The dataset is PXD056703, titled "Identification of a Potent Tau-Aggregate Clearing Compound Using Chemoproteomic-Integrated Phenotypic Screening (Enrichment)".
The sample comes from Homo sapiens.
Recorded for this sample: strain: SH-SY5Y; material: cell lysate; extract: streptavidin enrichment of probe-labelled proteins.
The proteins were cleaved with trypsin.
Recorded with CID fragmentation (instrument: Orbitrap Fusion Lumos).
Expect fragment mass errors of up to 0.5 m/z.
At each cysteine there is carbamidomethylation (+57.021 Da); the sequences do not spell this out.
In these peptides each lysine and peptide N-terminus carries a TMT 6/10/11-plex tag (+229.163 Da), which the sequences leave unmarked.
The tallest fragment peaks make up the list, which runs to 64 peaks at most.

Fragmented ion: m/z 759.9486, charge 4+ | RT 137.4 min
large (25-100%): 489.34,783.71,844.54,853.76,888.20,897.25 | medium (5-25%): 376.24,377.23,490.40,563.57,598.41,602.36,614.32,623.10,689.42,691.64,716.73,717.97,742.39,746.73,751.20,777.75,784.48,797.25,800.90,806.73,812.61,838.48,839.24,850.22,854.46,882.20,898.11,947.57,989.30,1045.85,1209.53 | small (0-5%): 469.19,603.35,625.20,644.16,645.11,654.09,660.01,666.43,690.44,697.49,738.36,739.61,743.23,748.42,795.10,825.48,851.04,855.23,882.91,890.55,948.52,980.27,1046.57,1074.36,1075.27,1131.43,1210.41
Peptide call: KPAFNLSAFGTLSPSLGNSSILK, almost certain, 99%
Modified residues: only the fixed ones; Precursor mass error: +0.8 ppm; Cleavages seen: 8 of 22; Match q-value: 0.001; Protein: Nuclear pore complex protein Nup153 (NUP153, P49790); Taxon: Homo sapiens; Observed mass: 3035.765 Da
Ions assigned: y(1) at 376.24; y(1) iso1 at 377.23; y(2) at 489.34; y(2) iso1 at 490.40; y(3) at 602.36; y(3) iso1 at 603.35; y(10)^2 at 623.10; y(4) at 689.42; y(4) iso1 at 690.44; b(12)-18^2 at 844.54; b(12)^2 at 853.76; b(13)-18^2 at 888.20; y(6) at 890.55; b(13)^2 at 897.25; y(7) at 947.57; y(7) iso1 at 948.52; b(16)^2 at 1045.85